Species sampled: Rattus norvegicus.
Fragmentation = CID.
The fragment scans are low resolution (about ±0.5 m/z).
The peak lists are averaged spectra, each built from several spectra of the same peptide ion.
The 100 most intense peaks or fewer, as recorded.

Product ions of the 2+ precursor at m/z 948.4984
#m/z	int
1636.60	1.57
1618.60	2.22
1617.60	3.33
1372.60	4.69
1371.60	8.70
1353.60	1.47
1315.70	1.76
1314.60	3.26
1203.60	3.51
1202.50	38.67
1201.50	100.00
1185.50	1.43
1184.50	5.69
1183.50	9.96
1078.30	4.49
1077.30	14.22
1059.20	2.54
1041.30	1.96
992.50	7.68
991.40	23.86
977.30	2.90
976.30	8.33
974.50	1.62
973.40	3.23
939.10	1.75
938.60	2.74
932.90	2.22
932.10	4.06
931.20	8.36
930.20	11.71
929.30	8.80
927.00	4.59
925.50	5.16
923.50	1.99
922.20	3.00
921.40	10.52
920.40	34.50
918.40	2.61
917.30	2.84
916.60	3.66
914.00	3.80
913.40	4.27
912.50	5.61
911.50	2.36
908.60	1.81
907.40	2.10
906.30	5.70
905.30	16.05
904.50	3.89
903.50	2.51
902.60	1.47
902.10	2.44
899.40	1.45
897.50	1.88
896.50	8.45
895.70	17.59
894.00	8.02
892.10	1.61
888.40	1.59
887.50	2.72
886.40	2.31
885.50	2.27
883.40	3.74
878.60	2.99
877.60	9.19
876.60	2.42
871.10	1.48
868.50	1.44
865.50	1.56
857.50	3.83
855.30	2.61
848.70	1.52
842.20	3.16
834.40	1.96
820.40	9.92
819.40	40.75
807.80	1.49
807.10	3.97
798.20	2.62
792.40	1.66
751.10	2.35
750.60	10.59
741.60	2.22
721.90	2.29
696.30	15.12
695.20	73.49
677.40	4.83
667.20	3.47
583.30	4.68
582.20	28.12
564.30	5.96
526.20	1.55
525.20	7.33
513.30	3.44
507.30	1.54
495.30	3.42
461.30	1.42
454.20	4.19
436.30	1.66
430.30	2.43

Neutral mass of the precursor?
1894.982 Da, where the mass equals 2 times (m/z − 1.00728).

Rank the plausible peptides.
Q[-17.0265]ATLGAGLPIATPC[+57.0215]TTVNK
How sure: 0.99

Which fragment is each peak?
y11 (1201.50), b8 (695.20), y7 (819.40), y11+i (1202.50), y8 (920.40), b7 (582.20), y9 (991.40), b10 (905.30), b8+i (696.30), b12 (1077.30), y15²⁺ (750.60), y8+i (921.40), y11-H2O (1183.50), y7+i (820.40), y13 (1371.60), b11 (976.30), y9+i (992.50), b6 (525.20), b7-H2O (564.30), b10+i (906.30), y13+i (1372.60), b7+i (583.30), b12+i (1078.30), b5 (454.20), y17²⁺ (857.50), a8 (667.20), b17-H2O (1617.60), y12 (1314.60), y9-H2O (973.40), b11+i (977.30), b10-H2O (887.50), y12+i (1315.70), y9-H2O+i (974.50), b6+i (526.20)